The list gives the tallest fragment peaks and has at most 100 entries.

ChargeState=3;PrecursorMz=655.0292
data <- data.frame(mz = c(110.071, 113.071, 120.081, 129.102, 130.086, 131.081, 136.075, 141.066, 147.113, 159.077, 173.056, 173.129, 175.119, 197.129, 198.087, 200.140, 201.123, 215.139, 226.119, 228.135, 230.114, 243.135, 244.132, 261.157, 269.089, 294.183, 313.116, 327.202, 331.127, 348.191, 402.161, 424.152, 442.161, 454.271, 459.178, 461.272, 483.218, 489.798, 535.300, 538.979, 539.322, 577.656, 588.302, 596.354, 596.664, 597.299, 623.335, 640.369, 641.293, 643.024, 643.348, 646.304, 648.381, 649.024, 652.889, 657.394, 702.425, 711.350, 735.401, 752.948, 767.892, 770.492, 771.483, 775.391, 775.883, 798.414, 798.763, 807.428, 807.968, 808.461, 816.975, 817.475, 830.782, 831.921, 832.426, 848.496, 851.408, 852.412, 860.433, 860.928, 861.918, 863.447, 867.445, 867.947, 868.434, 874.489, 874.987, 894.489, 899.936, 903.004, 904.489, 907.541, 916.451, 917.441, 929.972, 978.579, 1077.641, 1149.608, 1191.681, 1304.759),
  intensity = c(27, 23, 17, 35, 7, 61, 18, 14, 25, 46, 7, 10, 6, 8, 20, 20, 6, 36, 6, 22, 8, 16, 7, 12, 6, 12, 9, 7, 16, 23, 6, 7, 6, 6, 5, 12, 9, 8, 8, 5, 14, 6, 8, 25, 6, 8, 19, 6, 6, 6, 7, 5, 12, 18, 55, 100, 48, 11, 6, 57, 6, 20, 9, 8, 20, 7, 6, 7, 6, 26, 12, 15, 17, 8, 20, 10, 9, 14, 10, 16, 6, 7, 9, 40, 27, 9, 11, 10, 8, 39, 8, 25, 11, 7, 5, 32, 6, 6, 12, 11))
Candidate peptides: {"GTGDQTVLNVAHIPVLSNK": "fairly confident, 90%"}
Modified residues: none
Monoisotopic mass: 1962.0534 Da
Mass error: +6.3 ppm
Share of listed intensity explained: 65%
Cleavages seen: 16 of 18
Observed mass: 1962.066 Da
What each peak is: 110.071 [immonium H], 129.102 [y1-18], 130.086 [y1-17], 131.081 [y2^2+], 141.066 [b2-18], 147.113 [y1], 159.077 [b2], 173.056 [int. GD], 173.129 [int. TV-28], 197.129 [int. PV], 198.087 [b3-18], 200.140 [int. LN-28], 201.123 [int. TV], 228.135 [int. LN], 230.114 [int. QT], 244.132 [y2-17], 261.157 [y2], 313.116 [b4-18], 327.202 [int. VLN], 331.127 [b4], 348.191 [y3], 402.161 [int. TGDQ], 442.161 [b5-17], 454.271 [y8^2+], 459.178 [b5], 461.272 [y4], 489.798 [y9^2+], 539.322 [y10^2+], 588.302 [b12-18^2+], 596.354 [y11^2+], 597.299 [b12^2+], 640.369 [y6-17], 641.293 [b7-18], 649.024 [precursor-18^3+], 652.889 [y12^2+], 657.394 [y6], 702.425 [y13^2+], 752.948 [y14^2+], 770.492 [y7], 807.968 [y15-18^2+], 808.461 [y15-17^2+], 816.975 [y15^2+], 817.475 [y15^2+ 13C], 874.489 [y16^2+], 874.987 [y16^2+ 13C], 894.489 [y17-17^2+], 903.004 [y17^2+], 907.541 [y8], 978.579 [y9], 1077.641 [y10], 1191.681 [y11], 1304.759 [y12]

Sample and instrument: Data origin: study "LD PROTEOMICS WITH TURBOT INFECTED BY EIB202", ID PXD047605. The sample was prepared from Scophthalmus maximus. Experimental condition: material: liver lipid droplets; time: 48 hours post-injection; treatment: PBS injection (control). The protease here was trypsin. For these measurements the instrument was Q Exactive HF and fragmentation was done by HCD.